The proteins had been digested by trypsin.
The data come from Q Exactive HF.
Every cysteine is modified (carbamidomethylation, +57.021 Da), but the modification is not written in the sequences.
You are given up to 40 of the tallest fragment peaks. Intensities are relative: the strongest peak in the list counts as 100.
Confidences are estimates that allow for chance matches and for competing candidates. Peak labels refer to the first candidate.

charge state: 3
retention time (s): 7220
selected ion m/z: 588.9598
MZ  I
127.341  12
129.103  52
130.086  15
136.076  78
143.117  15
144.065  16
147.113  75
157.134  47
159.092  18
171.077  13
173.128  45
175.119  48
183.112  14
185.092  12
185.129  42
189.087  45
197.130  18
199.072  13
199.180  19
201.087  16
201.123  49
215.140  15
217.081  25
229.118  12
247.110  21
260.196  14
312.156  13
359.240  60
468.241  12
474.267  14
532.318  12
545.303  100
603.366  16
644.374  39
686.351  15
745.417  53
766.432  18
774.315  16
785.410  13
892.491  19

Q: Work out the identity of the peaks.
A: y1+ at 175.119, y3+ at 359.240, y4+ at 474.267, y5+ at 545.303, y6+ at 644.374, y7+ at 745.417, y8+ at 892.491, b2+ at 217.081, b7+ at 774.315, b2-H2O+ at 199.072, a2+ at 189.087

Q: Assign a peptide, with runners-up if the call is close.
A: TDDELEAVFTVADALR (high)

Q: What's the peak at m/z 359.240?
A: Peak m/z 359.240 -> y3+: the last 3 residues (ALR), charge 1+.

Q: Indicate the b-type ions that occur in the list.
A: b2 and b7.

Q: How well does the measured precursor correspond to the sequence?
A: Since the calculated m/z is 588.9599, the error works out to -0.1 ppm.